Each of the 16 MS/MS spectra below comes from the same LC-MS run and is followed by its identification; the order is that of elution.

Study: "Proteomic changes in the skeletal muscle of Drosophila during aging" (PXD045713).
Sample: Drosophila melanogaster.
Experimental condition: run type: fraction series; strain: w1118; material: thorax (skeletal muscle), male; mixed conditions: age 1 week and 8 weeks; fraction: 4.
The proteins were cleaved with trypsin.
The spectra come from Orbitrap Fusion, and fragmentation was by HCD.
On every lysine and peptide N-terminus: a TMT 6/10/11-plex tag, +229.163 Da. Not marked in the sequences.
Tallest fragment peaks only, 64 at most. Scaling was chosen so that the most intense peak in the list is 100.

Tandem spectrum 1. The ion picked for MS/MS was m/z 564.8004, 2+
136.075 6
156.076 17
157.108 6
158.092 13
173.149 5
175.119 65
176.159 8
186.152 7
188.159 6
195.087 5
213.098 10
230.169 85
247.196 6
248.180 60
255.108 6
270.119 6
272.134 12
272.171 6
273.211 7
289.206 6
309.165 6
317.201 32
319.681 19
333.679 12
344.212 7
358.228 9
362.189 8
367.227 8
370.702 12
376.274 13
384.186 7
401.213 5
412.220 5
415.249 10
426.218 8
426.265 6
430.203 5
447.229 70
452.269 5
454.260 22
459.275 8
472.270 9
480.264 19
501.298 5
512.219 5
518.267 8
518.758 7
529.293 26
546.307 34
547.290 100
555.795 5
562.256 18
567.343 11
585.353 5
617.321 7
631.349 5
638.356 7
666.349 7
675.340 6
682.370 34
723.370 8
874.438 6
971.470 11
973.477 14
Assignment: SHLDSANR
Match confidence: 98%
Mods: only the fixed ones; Error: -2.1 ppm; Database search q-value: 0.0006; Protein match: Paramyosin, long form (Prm, P35415); Neutral mass: 1127.586 Da; Residues the ladder does not order: S5-N7
Assignments: {"157.108": "y1-18", "158.092": "y1-17", "175.119": "y1", "230.169": "tag ion", "272.134": "y2-17", "289.206": "a1", "317.201": "b1", "426.265": "a2", "430.203": "y4-17", "447.229": "y4", "454.260": "b2", "555.795": "parent-18(2+)", "562.256": "y5", "567.343": "b3", "675.340": "y6", "682.370": "b4"}

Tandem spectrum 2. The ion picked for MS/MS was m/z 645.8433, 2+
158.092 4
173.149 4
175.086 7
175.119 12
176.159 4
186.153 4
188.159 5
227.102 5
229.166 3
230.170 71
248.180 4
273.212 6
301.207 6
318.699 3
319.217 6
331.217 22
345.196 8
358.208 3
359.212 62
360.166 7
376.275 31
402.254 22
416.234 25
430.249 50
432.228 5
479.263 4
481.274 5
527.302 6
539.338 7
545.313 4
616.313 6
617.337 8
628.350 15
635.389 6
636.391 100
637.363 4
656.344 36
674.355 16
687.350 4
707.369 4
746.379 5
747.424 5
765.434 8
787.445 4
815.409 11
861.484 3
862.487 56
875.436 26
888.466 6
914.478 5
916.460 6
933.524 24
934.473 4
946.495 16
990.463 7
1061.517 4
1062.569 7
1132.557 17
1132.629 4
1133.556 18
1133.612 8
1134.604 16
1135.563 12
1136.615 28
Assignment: DSIEIQSGGR
Match confidence: 90%
Mods: only the fixed ones; Error: -4.5 ppm; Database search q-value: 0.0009; Protein match: Stretchin-Mlck, isoform R (Strn-Mlck, A1ZA73); Neutral mass: 1289.672 Da; Residues the ladder does not order: Q6-G9
Assignments: {"158.092": "y1-17", "175.119": "y1", "230.170": "tag ion", "345.196": "b1", "432.228": "b2", "527.302": "b3-18", "545.313": "b3", "617.337": "y6", "656.344": "b4-18", "674.355": "b4", "746.379": "y7", "787.445": "b5", "946.495": "y9"}

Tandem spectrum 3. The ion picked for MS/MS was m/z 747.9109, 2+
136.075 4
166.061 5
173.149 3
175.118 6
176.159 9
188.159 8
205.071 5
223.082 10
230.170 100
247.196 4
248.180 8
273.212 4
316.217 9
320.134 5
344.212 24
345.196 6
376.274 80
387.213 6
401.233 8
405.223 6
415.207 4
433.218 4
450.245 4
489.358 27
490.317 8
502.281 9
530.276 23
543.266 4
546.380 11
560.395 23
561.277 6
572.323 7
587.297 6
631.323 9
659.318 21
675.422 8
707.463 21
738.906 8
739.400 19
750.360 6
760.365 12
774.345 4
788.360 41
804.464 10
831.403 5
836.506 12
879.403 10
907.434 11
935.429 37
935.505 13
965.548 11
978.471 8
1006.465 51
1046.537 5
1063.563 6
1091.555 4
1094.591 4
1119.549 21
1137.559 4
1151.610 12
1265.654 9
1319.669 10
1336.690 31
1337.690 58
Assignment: NGEEEFAIK
Match confidence: 99%
Mods: only the fixed ones; Error: -3.9 ppm; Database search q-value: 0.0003; Protein match: Serine/threonine-protein kinase RIO1 (RIOK1, Q9VTL5); Neutral mass: 1493.807 Da; Residues the ladder does not order: none
Assignments: {"230.170": "tag ion", "316.217": "a1", "344.212": "b1", "376.274": "y1", "401.233": "b2", "489.358": "y2", "502.281": "a3", "530.276": "b3", "560.395": "y3", "631.323": "a4", "659.318": "b4", "707.463": "y4", "738.906": "parent-18(2+)", "739.400": "parent-17(2+)", "760.365": "a5", "788.360": "b5", "836.506": "y5", "907.434": "a6", "935.429": "b6", "965.548": "y6", "978.471": "a7", "1006.465": "b7", "1091.555": "a8", "1094.591": "y7", "1119.549": "b8", "1151.610": "y8"}

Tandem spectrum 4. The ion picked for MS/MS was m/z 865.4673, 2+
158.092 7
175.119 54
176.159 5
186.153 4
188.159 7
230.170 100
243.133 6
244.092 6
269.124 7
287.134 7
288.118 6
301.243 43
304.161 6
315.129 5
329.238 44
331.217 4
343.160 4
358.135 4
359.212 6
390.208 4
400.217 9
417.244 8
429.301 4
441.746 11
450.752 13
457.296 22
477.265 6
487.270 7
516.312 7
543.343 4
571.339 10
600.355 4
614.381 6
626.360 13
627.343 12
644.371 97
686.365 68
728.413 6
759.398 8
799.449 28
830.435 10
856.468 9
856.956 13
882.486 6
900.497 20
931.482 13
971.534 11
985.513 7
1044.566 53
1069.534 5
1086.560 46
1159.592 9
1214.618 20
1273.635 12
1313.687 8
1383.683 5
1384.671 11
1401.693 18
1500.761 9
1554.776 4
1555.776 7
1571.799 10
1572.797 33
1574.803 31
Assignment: EQLQQELIENTR
Match confidence: 99%
Mods: only the fixed ones; Error: -0.5 ppm; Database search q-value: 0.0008; Protein match: Protein KRI1 homolog (CG5645, Q9VTU0); Neutral mass: 1728.920 Da; Residues the ladder does not order: L7-E9, N10-T11
Assignments: {"158.092": "y1-17", "175.119": "y1", "230.170": "tag ion", "331.217": "a1", "359.212": "b1", "390.208": "y3", "487.270": "b2", "600.355": "b3", "686.365": "y11(2+)", "728.413": "b4", "856.468": "b5", "856.956": "parent-17(2+)", "985.513": "b6"}

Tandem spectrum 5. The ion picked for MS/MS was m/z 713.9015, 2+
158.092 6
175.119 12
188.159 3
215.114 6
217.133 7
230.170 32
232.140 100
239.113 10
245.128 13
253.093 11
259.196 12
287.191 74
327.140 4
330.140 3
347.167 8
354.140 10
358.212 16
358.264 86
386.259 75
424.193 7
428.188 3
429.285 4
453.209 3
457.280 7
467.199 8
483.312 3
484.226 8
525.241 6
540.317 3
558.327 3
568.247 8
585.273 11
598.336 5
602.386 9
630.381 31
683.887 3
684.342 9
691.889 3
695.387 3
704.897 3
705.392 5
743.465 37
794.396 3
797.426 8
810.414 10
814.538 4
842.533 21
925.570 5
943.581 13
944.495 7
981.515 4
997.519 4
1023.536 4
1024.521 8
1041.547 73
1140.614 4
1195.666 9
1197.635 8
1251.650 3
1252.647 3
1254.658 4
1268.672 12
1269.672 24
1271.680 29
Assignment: GVPFLVTHDGR
Match confidence: 99%
Mods: only the fixed ones; Error: -3.3 ppm; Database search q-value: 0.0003; Protein match: Small ribosomal subunit protein eS4 (RpS4, P41042); Neutral mass: 1425.788 Da; Residues the ladder does not order: none
Assignments: {"158.092": "y1-17", "175.119": "y1", "215.114": "y2-17", "217.133": "PF-28 internal", "230.170": "tag ion", "232.140": "y2", "239.113": "TH internal", "245.128": "PF internal", "253.093": "HD internal", "259.196": "a1", "287.191": "b1", "330.140": "y3-17", "347.167": "y3", "354.140": "THD internal", "358.212": "PFL internal", "358.264": "a2", "386.259": "b2", "453.209": "VTHD internal", "457.280": "VPFL internal", "467.199": "y4-17", "483.312": "b3", "484.226": "y4", "558.327": "PFLVT internal", "568.247": "y5-17", "585.273": "y5", "598.336": "b9(2+)", "602.386": "a4", "630.381": "b4", "684.342": "y6", "695.387": "PFLVTH internal", "704.897": "parent-18(2+)", "705.392": "parent-17(2+)", "743.465": "b5", "797.426": "y7", "814.538": "a6", "842.533": "b6", "925.570": "b7-18", "943.581": "b7", "944.495": "y8", "1023.536": "y9-18", "1024.521": "y9-17", "1041.547": "y9", "1140.614": "y10", "1195.666": "b9"}

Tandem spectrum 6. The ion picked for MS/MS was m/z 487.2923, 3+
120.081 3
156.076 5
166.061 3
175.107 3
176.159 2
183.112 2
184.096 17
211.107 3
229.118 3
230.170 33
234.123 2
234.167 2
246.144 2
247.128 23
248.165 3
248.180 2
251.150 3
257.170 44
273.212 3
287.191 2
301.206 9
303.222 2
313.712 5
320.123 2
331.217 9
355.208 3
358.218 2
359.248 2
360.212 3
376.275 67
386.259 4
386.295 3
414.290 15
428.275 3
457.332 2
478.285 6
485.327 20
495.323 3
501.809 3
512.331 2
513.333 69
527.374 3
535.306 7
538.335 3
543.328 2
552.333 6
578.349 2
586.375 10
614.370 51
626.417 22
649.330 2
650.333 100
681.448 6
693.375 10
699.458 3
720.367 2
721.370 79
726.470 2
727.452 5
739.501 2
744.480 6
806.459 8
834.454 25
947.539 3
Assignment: TFGDAIIHK
Match confidence: 99%
Mods: only the fixed ones; Error: -3.4 ppm; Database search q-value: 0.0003; Protein match: GM14349p (anon-WO0153538.36, Q9VAC1); Neutral mass: 1458.855 Da; Residues the ladder does not order: none
Assignments: {"120.081": "F immonium", "230.170": "tag ion", "251.150": "IH internal", "257.170": "y2(2+)", "303.222": "a1", "313.712": "y3(2+)", "320.123": "FGD internal", "331.217": "b1", "359.248": "y1-17", "376.275": "y1", "478.285": "b2", "495.323": "y2-18", "513.333": "y2", "535.306": "b3", "626.417": "y3", "650.333": "b4", "693.375": "a5", "721.370": "b5", "739.501": "y4", "806.459": "a6", "834.454": "b6", "947.539": "b7"}

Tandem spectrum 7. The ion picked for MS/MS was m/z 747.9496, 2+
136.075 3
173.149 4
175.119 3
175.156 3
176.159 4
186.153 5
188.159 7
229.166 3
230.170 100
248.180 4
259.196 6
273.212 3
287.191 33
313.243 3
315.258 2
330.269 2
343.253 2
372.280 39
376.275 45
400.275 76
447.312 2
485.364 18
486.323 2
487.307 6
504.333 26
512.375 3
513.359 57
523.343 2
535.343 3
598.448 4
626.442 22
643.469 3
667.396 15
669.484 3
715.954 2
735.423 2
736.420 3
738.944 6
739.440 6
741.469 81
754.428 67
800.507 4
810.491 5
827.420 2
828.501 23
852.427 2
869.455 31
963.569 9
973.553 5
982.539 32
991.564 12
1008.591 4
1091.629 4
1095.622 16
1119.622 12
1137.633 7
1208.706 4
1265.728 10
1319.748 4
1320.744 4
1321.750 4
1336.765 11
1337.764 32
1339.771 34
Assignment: GLILDSYQK
Match confidence: 99%
Mods: only the fixed ones; Error: -0.9 ppm; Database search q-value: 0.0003; Protein match: Presequence protease, mitochondrial (CG3107, Q9V9E3); Neutral mass: 1493.885 Da; Residues the ladder does not order: none
Assignments: {"136.075": "Y immonium", "230.170": "tag ion", "259.196": "a1", "287.191": "b1", "372.280": "a2", "376.275": "y1", "400.275": "b2", "485.364": "a3", "486.323": "y2-18", "487.307": "y2-17", "504.333": "y2", "513.359": "b3", "598.448": "a4", "626.442": "b4", "667.396": "y3", "736.420": "y4-18", "738.944": "parent-18(2+)", "739.440": "parent-17(2+)", "741.469": "b5", "754.428": "y4", "800.507": "a6", "810.491": "b6-18", "828.501": "b6", "852.427": "y5-17", "869.455": "y5", "963.569": "a7", "973.553": "b7-18", "982.539": "y6", "991.564": "b7", "1091.629": "a8", "1095.622": "y7", "1119.622": "b8", "1208.706": "y8"}

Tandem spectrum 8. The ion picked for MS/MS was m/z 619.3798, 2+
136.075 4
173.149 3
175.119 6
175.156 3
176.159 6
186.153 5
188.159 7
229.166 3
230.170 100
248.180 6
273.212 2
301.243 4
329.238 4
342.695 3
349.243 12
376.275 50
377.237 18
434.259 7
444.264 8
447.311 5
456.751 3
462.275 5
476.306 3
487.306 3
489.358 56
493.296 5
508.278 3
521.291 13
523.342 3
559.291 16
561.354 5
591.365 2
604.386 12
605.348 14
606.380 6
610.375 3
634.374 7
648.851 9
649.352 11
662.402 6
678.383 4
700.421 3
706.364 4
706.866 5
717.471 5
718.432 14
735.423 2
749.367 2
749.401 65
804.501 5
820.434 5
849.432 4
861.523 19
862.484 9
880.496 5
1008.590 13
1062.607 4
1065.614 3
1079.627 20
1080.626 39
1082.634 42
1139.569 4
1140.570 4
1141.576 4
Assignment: FGSLDIK
Match confidence: 99%
Mods: only the fixed ones; Error: -2.7 ppm; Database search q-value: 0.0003; Protein match: U5 small nuclear ribonucleoprotein 200 kDa helicase (Brr2, Q9VUV9); Neutral mass: 1236.745 Da; Residues the ladder does not order: none
Assignments: {"230.170": "tag ion", "349.243": "a1", "376.275": "y1", "377.237": "b1", "434.259": "b2", "489.358": "y2", "493.296": "a3", "521.291": "b3", "604.386": "y3", "606.380": "a4", "610.375": "parent-18(2+)", "634.374": "b4", "717.471": "y4", "749.401": "b5", "804.501": "y5", "861.523": "y6", "862.484": "b6"}

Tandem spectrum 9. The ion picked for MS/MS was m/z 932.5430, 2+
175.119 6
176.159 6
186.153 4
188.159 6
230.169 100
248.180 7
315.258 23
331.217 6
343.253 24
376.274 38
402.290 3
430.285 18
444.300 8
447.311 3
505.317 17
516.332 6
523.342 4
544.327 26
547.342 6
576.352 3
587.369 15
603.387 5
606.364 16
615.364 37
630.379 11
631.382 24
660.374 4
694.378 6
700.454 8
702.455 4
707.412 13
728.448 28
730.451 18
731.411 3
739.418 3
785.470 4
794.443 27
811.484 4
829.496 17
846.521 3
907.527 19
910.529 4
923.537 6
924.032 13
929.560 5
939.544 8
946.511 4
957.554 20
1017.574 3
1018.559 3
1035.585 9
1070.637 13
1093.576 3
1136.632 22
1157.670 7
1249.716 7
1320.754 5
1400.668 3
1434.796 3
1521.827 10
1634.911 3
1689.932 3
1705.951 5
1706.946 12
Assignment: ISNALTQLSTTEK
Match confidence: 99%
Mods: only the fixed ones; Error: -0.2 ppm; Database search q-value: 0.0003; Protein match: Sorting nexin 6, isoform B (Snx6, M9NDI3); Neutral mass: 1863.071 Da; Residues the ladder does not order: none
Assignments: {"230.169": "tag ion", "315.258": "a1", "343.253": "b1", "376.274": "y1", "402.290": "a2", "430.285": "b2", "505.317": "y2", "516.332": "a3", "544.327": "b3", "587.369": "a4", "606.364": "y3", "615.364": "b4", "700.454": "a5", "707.412": "y4", "728.448": "b5", "794.443": "y5", "811.484": "b6-18", "829.496": "b6", "907.527": "y6", "923.537": "parent-18(2+)", "924.032": "parent-17(2+)", "929.560": "a7", "939.544": "b7-18", "957.554": "b7", "1017.574": "y7-18", "1018.559": "y7-17", "1035.585": "y7", "1070.637": "b8", "1136.632": "y8", "1157.670": "b9", "1249.716": "y9", "1320.754": "y10", "1434.796": "y11", "1521.827": "y12"}

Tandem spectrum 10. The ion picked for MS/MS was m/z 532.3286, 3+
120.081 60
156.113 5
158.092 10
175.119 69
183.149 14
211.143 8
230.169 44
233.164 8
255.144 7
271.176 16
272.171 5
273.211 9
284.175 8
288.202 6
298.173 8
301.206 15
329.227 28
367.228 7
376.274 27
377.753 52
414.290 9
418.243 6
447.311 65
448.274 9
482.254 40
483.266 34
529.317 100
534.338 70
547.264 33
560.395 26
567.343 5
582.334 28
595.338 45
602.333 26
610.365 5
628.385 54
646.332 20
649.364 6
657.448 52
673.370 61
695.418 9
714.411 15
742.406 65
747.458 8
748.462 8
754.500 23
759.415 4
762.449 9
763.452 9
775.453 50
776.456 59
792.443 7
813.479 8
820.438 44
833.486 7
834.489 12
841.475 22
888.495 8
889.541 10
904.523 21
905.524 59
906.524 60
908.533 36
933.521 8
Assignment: HDLFVPPIAK
Match confidence: 99%
Mods: only the fixed ones; Error: -0.5 ppm; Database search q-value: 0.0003; Protein match: Putative sodium-dependent multivitamin transporter (CG32669, P83740); Neutral mass: 1593.964 Da; Residues the ladder does not order: none
Assignments: {"120.081": "F immonium", "230.169": "tag ion", "298.173": "b3(2+)", "329.227": "y4(2+)", "367.228": "b1", "376.274": "y1", "377.753": "y5(2+)", "447.311": "y2", "482.254": "b2", "560.395": "y3", "567.343": "a3", "595.338": "b3", "657.448": "y4", "714.411": "a4", "742.406": "b4", "754.500": "y5", "813.479": "a5", "841.475": "b5"}
Another precursor seems to contribute: ALDVFIR [z=2] - y1 175.119, y2 288.202, b2 414.290, b3 529.317, y4 534.338, b4 628.385, y5 649.364, y6 762.449, b5 775.453

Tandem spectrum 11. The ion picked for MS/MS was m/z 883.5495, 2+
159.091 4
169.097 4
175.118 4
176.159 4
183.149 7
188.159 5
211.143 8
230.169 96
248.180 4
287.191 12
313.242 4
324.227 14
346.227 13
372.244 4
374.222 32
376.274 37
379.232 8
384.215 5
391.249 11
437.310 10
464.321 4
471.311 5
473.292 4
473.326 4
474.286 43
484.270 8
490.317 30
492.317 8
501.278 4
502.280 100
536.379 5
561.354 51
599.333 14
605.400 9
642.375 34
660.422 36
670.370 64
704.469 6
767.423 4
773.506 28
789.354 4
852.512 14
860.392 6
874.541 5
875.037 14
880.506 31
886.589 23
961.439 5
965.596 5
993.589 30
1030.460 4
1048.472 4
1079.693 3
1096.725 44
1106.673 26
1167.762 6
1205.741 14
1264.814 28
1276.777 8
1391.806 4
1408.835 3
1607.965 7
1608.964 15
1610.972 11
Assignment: GSQPAPILLVANK
Match confidence: 99%
Mods: only the fixed ones; Error: -1.3 ppm; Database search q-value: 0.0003; Protein match: small monomeric GTPase (Rap2l, O96692); Neutral mass: 1765.084 Da; Residues the ladder does not order: none
Assignments: {"169.097": "PA internal", "183.149": "PI-28 internal", "211.143": "PI internal", "230.169": "tag ion", "287.191": "b1", "324.227": "PIL internal", "346.227": "a2", "374.222": "b2", "376.274": "y1", "379.232": "PAPI internal", "437.310": "PILL internal", "473.292": "y2-17", "474.286": "a3", "484.270": "b3-18", "490.317": "y2", "492.317": "PAPIL internal", "502.280": "b3", "536.379": "PILLV internal", "561.354": "y3", "599.333": "b4", "605.400": "PAPILL internal", "642.375": "a5", "660.422": "y4", "670.370": "b5", "767.423": "b6", "773.506": "y5", "852.512": "a7", "874.541": "parent-18(2+)", "875.037": "parent-17(2+)", "880.506": "b7", "886.589": "y6", "965.596": "a8", "993.589": "b8", "1079.693": "y8-17", "1096.725": "y8", "1106.673": "b9", "1167.762": "y9", "1205.741": "b10", "1264.814": "y10", "1276.777": "b11"}

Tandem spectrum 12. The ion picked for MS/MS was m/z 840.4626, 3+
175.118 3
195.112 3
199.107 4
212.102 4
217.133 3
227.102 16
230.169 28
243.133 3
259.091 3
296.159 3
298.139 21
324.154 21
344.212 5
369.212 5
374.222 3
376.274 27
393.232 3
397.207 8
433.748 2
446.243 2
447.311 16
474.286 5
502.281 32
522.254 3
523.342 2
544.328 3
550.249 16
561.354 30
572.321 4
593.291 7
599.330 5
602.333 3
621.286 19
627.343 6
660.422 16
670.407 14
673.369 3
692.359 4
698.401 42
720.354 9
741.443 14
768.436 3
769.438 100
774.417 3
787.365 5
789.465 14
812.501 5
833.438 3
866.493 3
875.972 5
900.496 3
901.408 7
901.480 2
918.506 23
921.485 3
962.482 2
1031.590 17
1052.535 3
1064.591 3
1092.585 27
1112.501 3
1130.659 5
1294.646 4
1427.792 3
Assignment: GSQPVAPPEPEAVIEEVNAK
Match confidence: 99%
Mods: only the fixed ones; Error: -1.0 ppm; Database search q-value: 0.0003; Protein match: Hulk, isoform F (hlk, E1JGY6); Neutral mass: 2518.366 Da; Residues the ladder does not order: G1-S2, P8-E9, P10-A12
Assignments: {"195.112": "PP internal", "199.107": "PE-28 internal", "227.102": "PE internal", "230.169": "tag ion", "243.133": "IE internal", "259.091": "EE internal", "298.139": "PEA internal", "324.154": "PPE internal", "374.222": "b2", "376.274": "y1", "397.207": "PEAV internal", "447.311": "y2", "474.286": "a3", "502.281": "b3", "544.328": "y3-17", "550.249": "PPEPE internal", "561.354": "y3", "599.330": "b4", "621.286": "PPEPEA internal", "660.422": "y4", "670.407": "a5", "673.369": "y17(3+)", "698.401": "b5", "741.443": "a6", "769.438": "b6", "789.465": "y5", "866.493": "b7", "875.972": "y14(2+)", "900.496": "y6-18", "901.480": "y6-17", "918.506": "y6", "1031.590": "y7", "1064.591": "a9", "1092.585": "b9", "1130.659": "y8", "1427.792": "y11"}

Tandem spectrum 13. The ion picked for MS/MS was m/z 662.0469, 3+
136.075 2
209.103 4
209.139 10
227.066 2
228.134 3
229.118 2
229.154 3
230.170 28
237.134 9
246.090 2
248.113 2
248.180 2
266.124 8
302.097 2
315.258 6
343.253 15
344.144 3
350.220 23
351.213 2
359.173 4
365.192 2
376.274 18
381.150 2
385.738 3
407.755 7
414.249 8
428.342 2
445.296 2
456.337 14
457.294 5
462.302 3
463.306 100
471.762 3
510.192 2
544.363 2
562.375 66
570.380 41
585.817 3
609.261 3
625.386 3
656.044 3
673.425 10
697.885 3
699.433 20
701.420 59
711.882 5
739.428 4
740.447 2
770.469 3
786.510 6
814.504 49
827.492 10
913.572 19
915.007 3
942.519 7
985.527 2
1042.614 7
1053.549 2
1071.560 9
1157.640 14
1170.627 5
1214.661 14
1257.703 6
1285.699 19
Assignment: LINMIVEDGAHVSK
Match confidence: 99%
Mods: only the fixed ones; Error: -2.0 ppm; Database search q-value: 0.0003; Protein match: Acetyl-CoA carboxylase, isoform A (Acc, A1Z784); Neutral mass: 1983.119 Da; Residues the ladder does not order: none
Assignments: {"209.103": "AH internal", "209.139": "HV-28 internal", "228.134": "IN internal", "229.118": "VE internal", "230.170": "tag ion", "237.134": "HV internal", "246.090": "NM internal", "266.124": "GAH internal", "302.097": "EDG internal", "315.258": "a1", "343.253": "b1", "344.144": "VED internal", "350.220": "y4(2+)", "359.173": "INM internal", "365.192": "GAHV internal", "376.274": "y1", "381.150": "DGAH internal", "385.738": "y5(2+)", "414.249": "y6(2+)", "428.342": "a2", "445.296": "y2-18", "456.337": "b2", "463.306": "y2", "471.762": "y7(2+)", "544.363": "y3-18", "562.375": "y3", "570.380": "b3", "585.817": "y9(2+)", "656.044": "parent-18(3+)", "673.425": "a4", "699.433": "y4", "701.420": "b4", "711.882": "b11(2+)", "770.469": "y5", "786.510": "a5", "814.504": "b5", "827.492": "y6", "913.572": "b6", "942.519": "y7", "1042.614": "b7", "1053.549": "y8-18", "1071.560": "y8", "1157.640": "b8", "1170.627": "y9", "1214.661": "b9", "1257.703": "a10", "1285.699": "b10"}

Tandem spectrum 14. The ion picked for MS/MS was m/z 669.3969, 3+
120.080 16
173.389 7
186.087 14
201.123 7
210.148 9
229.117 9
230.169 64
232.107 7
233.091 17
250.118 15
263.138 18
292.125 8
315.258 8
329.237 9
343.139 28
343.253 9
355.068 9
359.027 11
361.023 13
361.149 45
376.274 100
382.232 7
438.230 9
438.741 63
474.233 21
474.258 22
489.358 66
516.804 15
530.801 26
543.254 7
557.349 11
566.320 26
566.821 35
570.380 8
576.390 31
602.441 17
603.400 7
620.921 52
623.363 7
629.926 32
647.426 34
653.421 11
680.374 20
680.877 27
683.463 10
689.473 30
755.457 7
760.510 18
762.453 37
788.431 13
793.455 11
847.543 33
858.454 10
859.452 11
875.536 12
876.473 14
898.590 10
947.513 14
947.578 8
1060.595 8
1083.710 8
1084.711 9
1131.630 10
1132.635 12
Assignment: RDFLDALALDASLK
Match confidence: 90%
Mods: only the fixed ones; Error: +3.7 ppm; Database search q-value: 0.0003; Protein match: Uncharacterized protein, isoform D (Dmel\CG1847, A0A6H2EG45); Neutral mass: 2005.169 Da; Residues the ladder does not order: R1-L4
Assignments: {"120.080": "F immonium", "201.123": "SL internal", "229.117": "LD internal", "230.169": "tag ion", "376.274": "y1", "438.741": "b5(2+)", "474.258": "b6(2+)", "489.358": "y2", "530.801": "b7(2+)", "566.320": "b8(2+)", "566.821": "b8(2+) M+1", "576.390": "y3", "623.363": "y10(2+)", "647.426": "y4", "680.374": "b10(2+)", "680.877": "b10(2+) M+1", "762.453": "y5", "859.452": "b5-17", "875.536": "y6", "876.473": "b5", "947.513": "b6", "1060.595": "b7", "1131.630": "b8", "1132.635": "b8 M+1"}

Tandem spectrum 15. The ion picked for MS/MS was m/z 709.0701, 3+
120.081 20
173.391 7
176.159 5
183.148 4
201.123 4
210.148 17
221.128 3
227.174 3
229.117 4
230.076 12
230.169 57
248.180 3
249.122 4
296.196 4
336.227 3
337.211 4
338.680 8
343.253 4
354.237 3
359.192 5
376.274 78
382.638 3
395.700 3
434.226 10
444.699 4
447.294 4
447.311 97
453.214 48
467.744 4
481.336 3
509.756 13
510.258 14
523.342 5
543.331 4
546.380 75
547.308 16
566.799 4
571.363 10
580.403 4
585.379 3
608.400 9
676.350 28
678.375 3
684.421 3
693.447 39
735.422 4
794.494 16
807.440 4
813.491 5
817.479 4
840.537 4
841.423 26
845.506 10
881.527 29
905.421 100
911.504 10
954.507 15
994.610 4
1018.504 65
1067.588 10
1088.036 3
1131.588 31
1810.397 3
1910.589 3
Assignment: GM(ox)LENDLLLSTFVAK
Match confidence: 99%
Mods: oxidation on M2; Error: -1.0 ppm; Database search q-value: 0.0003; Neutral mass: 2124.188 Da; Residues the ladder does not order: G1-M2, N5-D6
Assignments: {"120.081": "F immonium", "201.123": "LS internal", "221.128": "TF-28 internal", "227.174": "LL internal", "229.117": "DL internal", "230.076": "ND internal", "230.169": "tag ion", "249.122": "TF internal", "376.274": "y1", "434.226": "b2", "447.311": "y2", "546.380": "y3", "547.308": "b3", "676.350": "b4", "693.447": "y4", "794.494": "y5", "841.423": "b6-64", "881.527": "y6", "905.421": "b6", "954.507": "b7-64", "994.610": "y7", "1018.504": "b7", "1067.588": "b8-64", "1131.588": "b8"}

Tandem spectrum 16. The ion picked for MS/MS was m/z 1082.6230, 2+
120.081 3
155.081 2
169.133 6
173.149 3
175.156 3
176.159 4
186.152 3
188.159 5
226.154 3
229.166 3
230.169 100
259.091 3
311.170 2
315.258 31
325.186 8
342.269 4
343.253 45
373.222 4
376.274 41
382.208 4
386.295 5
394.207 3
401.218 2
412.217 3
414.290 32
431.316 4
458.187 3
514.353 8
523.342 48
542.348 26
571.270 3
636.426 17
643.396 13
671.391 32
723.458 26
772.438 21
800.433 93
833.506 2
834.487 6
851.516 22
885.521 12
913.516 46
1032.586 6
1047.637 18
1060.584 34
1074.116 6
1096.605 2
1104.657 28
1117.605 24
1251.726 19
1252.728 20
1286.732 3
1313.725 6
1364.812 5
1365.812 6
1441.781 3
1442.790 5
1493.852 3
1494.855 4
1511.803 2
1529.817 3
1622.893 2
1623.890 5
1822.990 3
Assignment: IAQEEIFGPVQSIFK
Match confidence: 99%
Mods: only the fixed ones; Error: -1.4 ppm; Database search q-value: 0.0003; Neutral mass: 2163.231 Da; Residues the ladder does not order: P9-V10
Assignments: {"120.081": "F immonium", "155.081": "GP internal", "230.169": "tag ion", "259.091": "EE internal", "315.258": "a1", "325.186": "PVQ internal", "343.253": "b1", "376.274": "y1", "382.208": "GPVQ internal", "386.295": "a2", "401.218": "FGPV internal", "412.217": "PVQS internal", "414.290": "b2", "458.187": "AQEE internal", "514.353": "a3", "523.342": "y2", "542.348": "b3", "636.426": "y3", "643.396": "a4", "671.391": "b4", "723.458": "y4", "772.438": "a5", "800.433": "b5", "833.506": "y5-18", "834.487": "y5-17", "851.516": "y5", "885.521": "a6", "913.516": "b6", "1032.586": "a7", "1047.637": "y7", "1060.584": "b7", "1074.116": "parent-17(2+)", "1104.657": "y8", "1117.605": "b8", "1251.726": "y9", "1252.728": "y9 M+1", "1313.725": "b10", "1364.812": "y10", "1365.812": "y10 M+1", "1441.781": "b11", "1493.852": "y11", "1494.855": "y11 M+1", "1511.803": "b12-17", "1622.893": "y12", "1623.890": "b13-18"}